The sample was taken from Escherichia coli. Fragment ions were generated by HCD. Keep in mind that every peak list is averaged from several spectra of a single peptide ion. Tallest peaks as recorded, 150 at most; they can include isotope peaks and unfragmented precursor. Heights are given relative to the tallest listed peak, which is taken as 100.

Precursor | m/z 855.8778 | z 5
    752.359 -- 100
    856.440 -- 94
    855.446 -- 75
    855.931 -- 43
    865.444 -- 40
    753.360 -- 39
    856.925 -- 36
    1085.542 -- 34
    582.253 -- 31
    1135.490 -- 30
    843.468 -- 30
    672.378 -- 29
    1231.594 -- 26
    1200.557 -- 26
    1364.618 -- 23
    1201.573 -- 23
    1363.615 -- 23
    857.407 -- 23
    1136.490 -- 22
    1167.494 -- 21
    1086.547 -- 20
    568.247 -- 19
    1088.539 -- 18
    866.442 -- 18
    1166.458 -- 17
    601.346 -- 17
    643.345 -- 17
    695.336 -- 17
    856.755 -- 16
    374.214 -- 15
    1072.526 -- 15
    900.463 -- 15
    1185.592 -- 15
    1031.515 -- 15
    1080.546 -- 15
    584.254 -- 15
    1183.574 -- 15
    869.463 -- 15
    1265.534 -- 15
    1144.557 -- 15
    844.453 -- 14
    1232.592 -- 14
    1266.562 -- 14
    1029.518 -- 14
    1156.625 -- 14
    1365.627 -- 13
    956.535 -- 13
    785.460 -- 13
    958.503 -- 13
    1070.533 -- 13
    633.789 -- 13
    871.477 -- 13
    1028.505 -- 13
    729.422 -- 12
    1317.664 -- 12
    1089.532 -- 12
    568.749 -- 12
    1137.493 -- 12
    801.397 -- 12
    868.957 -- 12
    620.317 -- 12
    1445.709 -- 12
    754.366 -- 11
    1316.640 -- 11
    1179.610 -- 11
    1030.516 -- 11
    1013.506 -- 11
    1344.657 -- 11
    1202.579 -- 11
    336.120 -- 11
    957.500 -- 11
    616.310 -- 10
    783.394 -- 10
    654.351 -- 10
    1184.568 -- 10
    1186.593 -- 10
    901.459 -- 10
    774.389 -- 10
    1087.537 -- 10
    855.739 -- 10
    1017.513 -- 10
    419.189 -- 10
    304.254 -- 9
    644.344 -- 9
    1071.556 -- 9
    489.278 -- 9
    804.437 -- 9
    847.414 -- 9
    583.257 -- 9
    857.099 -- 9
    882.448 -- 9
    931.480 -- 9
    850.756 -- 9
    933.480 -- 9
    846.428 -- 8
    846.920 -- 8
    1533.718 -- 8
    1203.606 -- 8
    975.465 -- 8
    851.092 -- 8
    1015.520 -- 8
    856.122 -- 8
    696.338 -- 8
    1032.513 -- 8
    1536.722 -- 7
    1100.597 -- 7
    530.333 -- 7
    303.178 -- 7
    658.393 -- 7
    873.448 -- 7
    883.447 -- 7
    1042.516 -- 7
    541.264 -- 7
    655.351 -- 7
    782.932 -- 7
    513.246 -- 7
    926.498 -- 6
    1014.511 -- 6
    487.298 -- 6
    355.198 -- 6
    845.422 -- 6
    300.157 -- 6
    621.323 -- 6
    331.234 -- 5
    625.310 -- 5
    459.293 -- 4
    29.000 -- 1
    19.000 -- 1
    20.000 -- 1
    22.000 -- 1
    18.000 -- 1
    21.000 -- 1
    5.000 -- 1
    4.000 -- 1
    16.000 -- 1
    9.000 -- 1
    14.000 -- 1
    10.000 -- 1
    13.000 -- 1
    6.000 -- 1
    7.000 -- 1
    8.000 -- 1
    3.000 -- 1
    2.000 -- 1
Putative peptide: IVELNIKDNQLVNAGDLLLTIDKTPFQIAELNAQAQLAK, good
Monoisotopic mass: 4274.3526 Da | Intensity explained: 7% | Order not shown by the fragments: I1-A14, G15-D16, T20-I28, A29-E30, L37-K39
Labelled peaks: y_3 at 331.234 | y_4 at 459.293 | y_5 at 530.333 | y_6 at 658.393 | y_7 at 729.422 | b_14^2 at 782.932 | y_8 at 843.468 | b_16^2 at 868.957 | b_16^2 13C at 869.463 | y_9 at 956.535 | y_20^2 at 1100.597 | y_11 at 1156.625